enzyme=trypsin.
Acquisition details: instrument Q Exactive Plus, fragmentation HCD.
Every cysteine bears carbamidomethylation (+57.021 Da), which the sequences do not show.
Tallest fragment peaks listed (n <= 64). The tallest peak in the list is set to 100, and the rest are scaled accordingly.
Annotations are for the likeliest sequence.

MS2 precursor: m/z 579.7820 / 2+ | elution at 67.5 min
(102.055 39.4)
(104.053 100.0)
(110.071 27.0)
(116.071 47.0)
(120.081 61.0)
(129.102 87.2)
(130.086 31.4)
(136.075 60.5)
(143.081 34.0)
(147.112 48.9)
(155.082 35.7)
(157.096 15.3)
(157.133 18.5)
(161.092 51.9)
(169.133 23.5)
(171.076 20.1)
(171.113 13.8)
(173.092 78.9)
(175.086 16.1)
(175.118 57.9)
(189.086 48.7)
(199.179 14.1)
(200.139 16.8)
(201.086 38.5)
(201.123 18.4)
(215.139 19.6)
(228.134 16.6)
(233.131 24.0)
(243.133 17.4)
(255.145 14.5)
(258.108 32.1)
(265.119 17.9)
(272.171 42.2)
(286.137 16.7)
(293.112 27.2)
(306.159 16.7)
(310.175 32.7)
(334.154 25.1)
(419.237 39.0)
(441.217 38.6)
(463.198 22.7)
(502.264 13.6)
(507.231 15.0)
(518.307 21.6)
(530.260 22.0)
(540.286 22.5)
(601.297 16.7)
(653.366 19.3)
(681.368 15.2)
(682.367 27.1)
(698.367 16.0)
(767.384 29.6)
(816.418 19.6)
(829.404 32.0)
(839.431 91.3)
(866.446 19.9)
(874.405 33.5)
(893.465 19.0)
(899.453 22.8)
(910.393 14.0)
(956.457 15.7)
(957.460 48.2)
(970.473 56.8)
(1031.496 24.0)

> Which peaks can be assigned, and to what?
- Imm-M, 104.05
- y7, 839.43
- y1-H2O, 129.10
- Imm-Y, 136.08
- y8, 970.47
- a2, 161.09
- y1, 147.11
- b2, 189.09
- Imm-E, 102.06
- y3, 441.22
- y2, 310.18
- y1-NH3, 130.09
- y4, 540.29
- b2-H2O, 171.08
- y5, 653.37

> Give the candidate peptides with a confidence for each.
STMGELVMYK - 99%
Further peaks fit a co-eluting peptide: AEGAM(+15.99)YVFPR, charge 2, m/z 578.78; its peaks: y1 175.12, b2 201.09, b3 258.11, y2 272.17, y3 419.24, y4 518.31, y5 681.37, y8 956.46